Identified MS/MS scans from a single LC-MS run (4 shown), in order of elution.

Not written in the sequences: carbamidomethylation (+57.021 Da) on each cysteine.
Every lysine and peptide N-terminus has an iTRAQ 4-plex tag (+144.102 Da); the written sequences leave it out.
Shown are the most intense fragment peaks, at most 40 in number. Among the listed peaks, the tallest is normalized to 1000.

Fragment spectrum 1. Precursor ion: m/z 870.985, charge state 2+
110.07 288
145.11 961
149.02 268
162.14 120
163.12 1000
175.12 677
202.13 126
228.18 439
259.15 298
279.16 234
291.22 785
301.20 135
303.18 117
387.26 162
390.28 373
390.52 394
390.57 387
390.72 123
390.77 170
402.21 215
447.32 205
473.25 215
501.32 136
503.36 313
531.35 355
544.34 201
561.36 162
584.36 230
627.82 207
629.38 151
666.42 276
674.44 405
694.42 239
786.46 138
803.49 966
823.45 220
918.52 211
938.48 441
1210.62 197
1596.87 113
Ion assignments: {"175.12": "y1", "447.32": "y2", "561.36": "y3", "674.44": "y4", "803.49": "y5", "918.52": "y6", "1210.62": "y8", "259.15": "b1", "531.35": "b2", "694.42": "b3", "823.45": "b4", "938.48": "b5", "544.34": "y3-NH3", "786.46": "y5-NH3", "503.36": "a2", "666.42": "a3", "629.38": "int. EINK", "145.11": "whole tag"}
Assignment: NKYEDEINKR [0.99]

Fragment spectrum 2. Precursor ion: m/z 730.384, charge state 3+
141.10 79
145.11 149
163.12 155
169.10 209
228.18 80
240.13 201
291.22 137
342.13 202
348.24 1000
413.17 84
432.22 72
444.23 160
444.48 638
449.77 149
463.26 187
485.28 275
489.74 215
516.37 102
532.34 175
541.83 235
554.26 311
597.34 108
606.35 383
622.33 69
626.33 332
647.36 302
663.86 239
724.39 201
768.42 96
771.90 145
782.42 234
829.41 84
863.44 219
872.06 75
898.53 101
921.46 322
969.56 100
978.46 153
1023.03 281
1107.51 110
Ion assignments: {"291.22": "y1", "348.24": "y2", "463.26": "y3", "626.33": "y4", "898.53": "y5", "449.77": "y5^2", "969.56": "y6", "485.28": "y6^2", "541.83": "y7^2", "606.35": "y8^2", "663.86": "y9^2", "771.90": "y11^2", "829.41": "y12^2", "532.34": "b2", "647.36": "b3", "863.44": "b5", "432.22": "b5^2", "978.46": "b6", "489.74": "b6^2", "1107.51": "b7", "554.26": "b7^2", "782.42": "b10^2", "921.46": "b12^2", "597.34": "y8-H2O^2", "724.39": "precursor-H2O^3", "622.33": "int. AKYD", "145.11": "whole tag"}
Assignment: KDDTDDEIAKYDGK [0.98]
Source protein: Calnexin (CANX, P27824); Protein positions: 90-103

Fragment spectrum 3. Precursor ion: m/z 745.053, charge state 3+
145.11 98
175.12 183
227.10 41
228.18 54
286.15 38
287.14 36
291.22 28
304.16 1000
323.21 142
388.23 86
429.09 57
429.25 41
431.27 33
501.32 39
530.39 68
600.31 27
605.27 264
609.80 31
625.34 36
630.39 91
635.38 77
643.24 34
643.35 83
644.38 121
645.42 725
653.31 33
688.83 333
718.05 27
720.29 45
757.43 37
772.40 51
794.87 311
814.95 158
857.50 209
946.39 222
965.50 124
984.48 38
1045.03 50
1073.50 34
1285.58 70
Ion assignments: {"175.12": "y1", "304.16": "y2", "605.27": "y4", "720.29": "y5", "946.39": "y7", "609.80": "y8^2", "653.31": "y9^2", "688.83": "y10^2", "794.87": "y12^2", "530.39": "b2", "645.42": "b3", "323.21": "b3^2", "857.50": "b5", "429.25": "b5^2", "644.38": "b8^2", "757.43": "b10^2", "814.95": "b11^2", "965.50": "b13^2", "286.15": "y2-H2O", "287.14": "y2-NH3", "635.38": "b8-H2O^2", "227.10": "int. PE", "388.23": "int. KD", "431.27": "int. ASK", "600.31": "int. KDPD", "643.24": "int. PEDWD", "643.35": "int. PDASK", "145.11": "whole tag"}
Assignment: IKDPDASKPEDWDER [0.98]
Source protein: Calreticulin (CALR, P27797); Protein positions: 208-222

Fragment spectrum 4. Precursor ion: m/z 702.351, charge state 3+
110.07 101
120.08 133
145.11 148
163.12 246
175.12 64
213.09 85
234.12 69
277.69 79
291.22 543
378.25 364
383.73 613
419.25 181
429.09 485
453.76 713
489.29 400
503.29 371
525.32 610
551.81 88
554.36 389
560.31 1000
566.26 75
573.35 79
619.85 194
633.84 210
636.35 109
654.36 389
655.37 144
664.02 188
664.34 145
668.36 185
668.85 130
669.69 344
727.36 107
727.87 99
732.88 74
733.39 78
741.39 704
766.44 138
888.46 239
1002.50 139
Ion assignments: {"291.22": "y1", "378.25": "y2", "525.32": "y3", "654.36": "y4", "741.39": "y5", "888.46": "y6", "1002.50": "y7", "554.36": "b2", "277.69": "b2^2", "766.44": "b4", "383.73": "b4^2", "419.25": "b5^2", "636.35": "y4-H2O", "727.36": "y12-H3PO4^2", "453.76": "b6-H3PO4^2", "503.29": "b7-H3PO4^2", "560.31": "b8-H3PO4^2", "633.84": "b9-H3PO4^2", "669.69": "precursor-H3PO4^3", "213.09": "int. PD", "110.07": "imm. H", "120.08": "imm. F", "145.11": "whole tag", "655.37": "y4 13C", "727.87": "y12-H3PO4^2 13C"}
Assignment: KHPDAS[Phospho]VNFSEFSK [0.99]
Source protein: High mobility group protein B1 (HMGB1, P09429); Protein positions: 30-43

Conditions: Biological source: Homo sapiens. Sample details: strain: HCT116; material: cells; extract: IMAC phosphopeptide enrichment; itraq mix: metastatic clone (116, 117) and non-metastatic parent clone (114, 115). Protein cleavage by trypsin. Instrument = LTQ Orbitrap Velos.